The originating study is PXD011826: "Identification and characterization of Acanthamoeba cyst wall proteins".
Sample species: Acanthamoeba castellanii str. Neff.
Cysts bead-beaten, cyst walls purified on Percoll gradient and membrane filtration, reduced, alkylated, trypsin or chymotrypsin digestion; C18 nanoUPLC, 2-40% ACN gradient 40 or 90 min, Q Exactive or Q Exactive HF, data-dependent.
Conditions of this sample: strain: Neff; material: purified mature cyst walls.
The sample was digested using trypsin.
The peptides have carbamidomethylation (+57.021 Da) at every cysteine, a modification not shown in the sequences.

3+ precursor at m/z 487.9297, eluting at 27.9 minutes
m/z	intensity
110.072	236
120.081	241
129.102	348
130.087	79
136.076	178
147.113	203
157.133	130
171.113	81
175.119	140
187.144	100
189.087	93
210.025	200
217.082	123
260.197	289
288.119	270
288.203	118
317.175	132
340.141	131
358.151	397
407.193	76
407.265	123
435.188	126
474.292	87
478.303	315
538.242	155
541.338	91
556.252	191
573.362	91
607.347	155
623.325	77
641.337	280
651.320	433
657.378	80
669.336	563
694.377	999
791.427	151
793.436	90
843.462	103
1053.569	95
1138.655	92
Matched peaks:
147.113,y1
260.197,y2
407.265,y3
478.303,y4
607.347,y5
694.377,y6
358.151,b3
556.252,b5
669.336,b6
129.102,y1-H2O
130.087,y1-NH3
340.141,b3-H2O
538.242,b5-H2O
651.320,b6-H2O
641.337,a6
189.087,int(SE-CO)
217.082,int(SE)
288.119,int(SEA)
435.188,int(SEAF)
110.072,imm(H)
120.081,imm(F)
136.076,imm(Y)
Assignment: GYHPTLVSEAFLK - confident, 99%
Modified residues: none
Molecular formula: C69H104N16O19
Theoretical neutral mass: 1460.7664 Da
Intensity explained: 75%
Protein: T-complex protein 1 subunit delta (ACA1_290270, L8HKR4)
Protein's organism: Acanthamoeba castellanii